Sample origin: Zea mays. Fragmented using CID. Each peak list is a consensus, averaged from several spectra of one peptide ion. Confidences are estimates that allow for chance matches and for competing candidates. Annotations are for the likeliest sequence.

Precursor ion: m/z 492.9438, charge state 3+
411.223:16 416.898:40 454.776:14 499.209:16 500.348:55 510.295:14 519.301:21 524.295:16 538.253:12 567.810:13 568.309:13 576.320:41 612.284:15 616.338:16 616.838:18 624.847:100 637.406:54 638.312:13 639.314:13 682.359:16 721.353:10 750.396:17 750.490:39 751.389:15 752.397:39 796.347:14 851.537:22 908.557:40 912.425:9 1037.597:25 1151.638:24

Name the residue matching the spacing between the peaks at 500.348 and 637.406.
Gap of 137.058 observed, consistent with residue mass 137.059 for histidine (H).

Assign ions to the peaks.
500.348 y4, 637.406 y5 +H, 750.490 y6 +L, 851.537 y7 +T, 908.557 y8 +G, 454.776 y8++, 1037.597 y9 +E, 519.301 y9++, 1151.638 y10 +N, 576.320 y10++, 624.847 y11++ +P, 416.898 y11+++, 682.359 y12++ +D, 510.295 y9-H2O++, 567.810 y10-NH3++, 616.338 y11-NH3++, 499.209 internal-PNEGT, 612.284 internal-PNEGTL, 568.309 y10-NH3++ iso1, 616.838 y11-NH3++ iso1

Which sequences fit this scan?
LDPNEGTLHILVR 0.99